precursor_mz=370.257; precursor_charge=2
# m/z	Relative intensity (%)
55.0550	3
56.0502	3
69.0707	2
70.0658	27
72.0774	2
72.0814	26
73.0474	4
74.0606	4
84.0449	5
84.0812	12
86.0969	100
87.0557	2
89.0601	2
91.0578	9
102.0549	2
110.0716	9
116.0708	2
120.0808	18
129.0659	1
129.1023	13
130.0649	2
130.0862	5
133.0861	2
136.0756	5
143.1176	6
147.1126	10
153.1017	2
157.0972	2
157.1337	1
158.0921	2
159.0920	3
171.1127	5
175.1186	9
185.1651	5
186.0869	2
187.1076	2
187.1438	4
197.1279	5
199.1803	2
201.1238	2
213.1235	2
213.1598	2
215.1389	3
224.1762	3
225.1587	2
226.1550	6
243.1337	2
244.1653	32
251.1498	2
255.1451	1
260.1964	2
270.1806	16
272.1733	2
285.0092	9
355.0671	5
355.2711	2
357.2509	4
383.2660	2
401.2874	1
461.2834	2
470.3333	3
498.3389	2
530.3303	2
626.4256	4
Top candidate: LGVLLPK (firm, 99%)
Modified residues: none
Formula: C36H66N8O8
Theoretical neutral mass: 738.5004 Da
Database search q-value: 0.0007
Observed mass: 738.499 Da
Peptide ends: one end was not made by the enzyme
Residues whose order the peaks leave open: none
Labelled peaks: [(70.07, "imm P"), (72.08, "imm V"), (84.08, "imm K-NH3"), (86.10, "imm L/I"), (129.10, "y1-H2O"), (130.09, "y1-NH3"), (143.12, "a2"), (147.11, "y1"), (153.10, "b2-H2O"), (157.10, "internal GV"), (171.11, "b2"), (185.17, "internal VL-CO"), (213.16, "internal VL"), (226.16, "y2-H2O"), (244.17, "y2"), (270.18, "b3"), (355.27, "a4"), (357.25, "y3"), (383.27, "b4"), (470.33, "y4"), (626.43, "y6")]

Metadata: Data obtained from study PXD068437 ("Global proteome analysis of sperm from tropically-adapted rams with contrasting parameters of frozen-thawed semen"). Origin (species): Ovis aries. Label-free shotgun proteomics of sperm from tropically adapted hair rams classified as high or low semen freezability based on the loss of post-thaw motility. Each ram contributed two pooled sperm samples, from odd- and even-numbered collection days, each run in technical duplicate. The aim was to find proteins linked to sperm cryotolerance. Recorded for this sample: strain: hair sheep. enzyme=trypsin. Acquisition instrument: Q Exactive Plus.